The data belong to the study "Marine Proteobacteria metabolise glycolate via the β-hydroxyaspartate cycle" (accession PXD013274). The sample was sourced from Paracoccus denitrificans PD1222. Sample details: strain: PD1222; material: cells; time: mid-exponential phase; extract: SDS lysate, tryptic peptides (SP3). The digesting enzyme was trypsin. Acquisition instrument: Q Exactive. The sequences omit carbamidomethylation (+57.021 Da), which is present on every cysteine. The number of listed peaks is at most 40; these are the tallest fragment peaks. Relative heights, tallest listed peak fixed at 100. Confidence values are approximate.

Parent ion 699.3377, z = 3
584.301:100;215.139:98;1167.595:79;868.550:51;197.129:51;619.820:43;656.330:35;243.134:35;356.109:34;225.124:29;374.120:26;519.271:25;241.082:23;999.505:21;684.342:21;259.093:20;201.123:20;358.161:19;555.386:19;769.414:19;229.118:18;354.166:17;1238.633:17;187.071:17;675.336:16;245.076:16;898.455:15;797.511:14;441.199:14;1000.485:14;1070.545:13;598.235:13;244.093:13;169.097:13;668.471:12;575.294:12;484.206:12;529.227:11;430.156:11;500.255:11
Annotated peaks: 519.271 [y4] | 656.330 [y5 +H] | 769.414 [y6 +L] | 898.455 [y7 +E] | 999.505 [y8 +T] | 500.255 [y8++] | 1070.545 [y9 +A] | 1167.595 [y10 +P] | 584.301 [y10++] | 1238.633 [y11 +A] | 619.820 [y11++] | 684.342 [y12++ +E] | 243.134 [b2 +EI] | 575.294 [y10-H2O++] | 675.336 [y12-H2O++] | 225.124 [b2-H2O] | 354.166 [b3-H2O] | 598.235 [b5-H2O] | 215.139 [a2] | 169.097 [internal AP] | 201.123 [internal DI-CO] | 229.118 [internal DI] | 241.082 [internal EE-H2O] | 245.076 [internal ED] | 259.093 [internal EE] | 356.109 [internal EED-H2O] | 358.161 [internal EDI] | 374.120 [internal EED]
Match: EIEEDIEAPATELHALCR (0.99)
Elemental formula: C88H142N24O33S | Calculated mass: 2094.9892 Da | Matched intensity: 77% | Bond coverage: 10 of 17 | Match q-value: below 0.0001 | Protein: Glutathionylspermidine synthase (Pden_1247, A1B1F8) | Position in protein: 44-61 | Species: Paracoccus denitrificans | Neutral mass: 2094.991 Da | Stretches of unproven order: E1-I2, E3-I6, A15-R18
Apparently also in the isolation window: ADENVAELPVVIK (2+, m/z 698.89): 187.071 [b2] | 430.156 [b4] | 529.227 [b5] | 555.386 [y5] | 668.471 [y6] | 797.511 [y7] | 868.550 [y8]